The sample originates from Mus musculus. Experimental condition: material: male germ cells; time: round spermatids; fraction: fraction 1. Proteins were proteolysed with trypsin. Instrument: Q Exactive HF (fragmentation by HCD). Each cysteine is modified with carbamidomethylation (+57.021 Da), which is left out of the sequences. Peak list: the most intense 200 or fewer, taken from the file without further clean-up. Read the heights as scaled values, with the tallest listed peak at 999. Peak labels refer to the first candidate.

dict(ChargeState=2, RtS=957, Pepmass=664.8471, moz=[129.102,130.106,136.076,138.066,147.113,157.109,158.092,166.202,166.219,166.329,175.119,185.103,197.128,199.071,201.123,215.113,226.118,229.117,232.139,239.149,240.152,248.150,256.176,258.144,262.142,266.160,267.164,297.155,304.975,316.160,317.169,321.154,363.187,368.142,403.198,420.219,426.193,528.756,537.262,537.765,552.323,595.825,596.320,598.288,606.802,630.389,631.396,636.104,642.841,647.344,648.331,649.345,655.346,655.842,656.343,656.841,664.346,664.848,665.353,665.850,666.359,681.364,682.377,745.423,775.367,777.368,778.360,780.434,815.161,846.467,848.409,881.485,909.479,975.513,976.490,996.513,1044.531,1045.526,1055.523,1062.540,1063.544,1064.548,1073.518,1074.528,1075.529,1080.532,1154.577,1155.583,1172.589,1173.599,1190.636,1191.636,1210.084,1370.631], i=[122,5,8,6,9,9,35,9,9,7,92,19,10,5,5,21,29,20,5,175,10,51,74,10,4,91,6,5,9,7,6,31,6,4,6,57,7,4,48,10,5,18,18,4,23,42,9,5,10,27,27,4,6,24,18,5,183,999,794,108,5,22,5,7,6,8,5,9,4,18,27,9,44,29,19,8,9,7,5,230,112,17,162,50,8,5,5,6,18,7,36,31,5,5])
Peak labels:
157.109,y1-H2O+
158.092,y1-NH3+
175.119,y1+
201.123,internal-EV-CO
215.113,y2-NH3+
226.118,internal-PQ
229.117,internal-EV
232.139,y2+
239.149,b2-NH3+
240.152,b2-NH3+ 13C
256.176,b2+
297.155,internal-PQA
316.160,y3-NH3+
403.198,y4-NH3+
420.219,y4+
528.756,y10-NH3++
537.262,y10++
537.765,y10++ 13C
552.323,b5+
606.802,y11-NH3++
648.331,y6+
655.842,parent-H2O++
656.343,parent-H2O++ 13C
656.841,parent-H2O++ 13C2
664.848,parent++
665.353,parent++ 13C
665.850,parent++ 13C2
681.364,b6+
777.368,y7+
780.434,b7+
848.409,y8+
881.485,a8+
909.479,b8+
996.513,b9+
1073.518,y10+
1074.528,y10+ 13C
1075.529,y10+ 13C2
1080.532,b10-NH3+
1154.577,b11+
1155.583,b11+ 13C
Best hit: VRPQAEVESTGR [firm]
Modifications: none | Calculated mass: 1327.6844 Da | Share of listed intensity explained: 69% | Cleavages seen: 9 of 11 | From protein: Coiled-coil domain-containing protein 40 (Ccdc40, Q8BI79) | Taxon: Mus musculus | Stretches of unproven order: V1-R2, P3-Q4